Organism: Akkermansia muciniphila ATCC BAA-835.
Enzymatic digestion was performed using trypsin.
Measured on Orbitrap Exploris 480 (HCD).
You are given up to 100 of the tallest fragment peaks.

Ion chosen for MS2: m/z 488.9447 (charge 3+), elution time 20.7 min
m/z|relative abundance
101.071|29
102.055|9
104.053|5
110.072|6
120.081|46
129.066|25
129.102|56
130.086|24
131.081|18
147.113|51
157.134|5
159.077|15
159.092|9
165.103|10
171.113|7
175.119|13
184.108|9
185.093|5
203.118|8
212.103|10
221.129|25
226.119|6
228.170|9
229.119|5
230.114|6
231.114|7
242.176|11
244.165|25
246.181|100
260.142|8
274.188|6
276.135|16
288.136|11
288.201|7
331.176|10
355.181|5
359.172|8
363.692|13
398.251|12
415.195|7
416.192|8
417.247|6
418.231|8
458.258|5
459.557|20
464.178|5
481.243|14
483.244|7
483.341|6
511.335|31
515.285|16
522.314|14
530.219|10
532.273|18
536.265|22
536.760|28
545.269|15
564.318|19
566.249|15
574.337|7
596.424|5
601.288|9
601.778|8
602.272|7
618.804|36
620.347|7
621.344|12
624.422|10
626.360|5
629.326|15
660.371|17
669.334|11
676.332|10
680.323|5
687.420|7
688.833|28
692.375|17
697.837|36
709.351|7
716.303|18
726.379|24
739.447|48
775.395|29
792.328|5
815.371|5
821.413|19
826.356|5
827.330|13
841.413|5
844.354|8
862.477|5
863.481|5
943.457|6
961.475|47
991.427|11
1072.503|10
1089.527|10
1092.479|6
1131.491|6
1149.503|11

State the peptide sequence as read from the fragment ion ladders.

Neutral precursor mass: 1463.812 Da, from m/z 488.9447 at charge 3+.

y series (read from the C-terminus; start 19.018, water plus a proton):
y1 147.113: +128.095 = K
y2 246.181: +99.068 = V
y4 458.258: +212.077 = a gap consistent with D + P
y5 515.285: +57.027 = G
y6 629.326: +114.041 = N
y7 726.379: +97.053 = P
y8 841.413: +115.034 = D
Gap from the last y ion to MH+: 623.41 = a stretch that the mass alone does not identify

From the N-terminus, the b series, with one proton (1.007) as its origin:
b 398.251: +397.244 = a stretch that the mass alone does not identify
b 511.335: +113.084 = L/I
b 624.422: +113.087 = L/I
b 739.447: +115.025 = D

Result: {397.244}LLDPNG{212.077}VK, incomplete where a mass is shown. Read L as L or I.

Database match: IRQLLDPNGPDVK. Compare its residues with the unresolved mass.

397.244 = IRQ (calculated 397.244)
212.077 = PD (calculated 212.080)
Its calculated mass is 1463.810 Da, and the precursor gives 1463.812.

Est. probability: 0.99
Explained peaks:
y1	147.11
y2	246.18
y4	458.26
y5	515.29
y6	629.33
y7	726.38
y7^2	363.69
y8	841.41
b3	398.25
b4	511.34
b5	624.42
b6	739.45
y1-18	129.10
y1-17	130.09
y2-18	228.17
y7-17	709.35
y7-17^2	355.18
a4	483.34
a5	596.42
immonium Q	101.07
Looks chimeric with: AGTFQWDKNGDVK, charge 3, m/z 489.24; its peaks: b2 129.07, b3 230.11, y4 418.23, y5 532.27, y6 660.37, y7 775.40, y8 961.48, y9 1089.53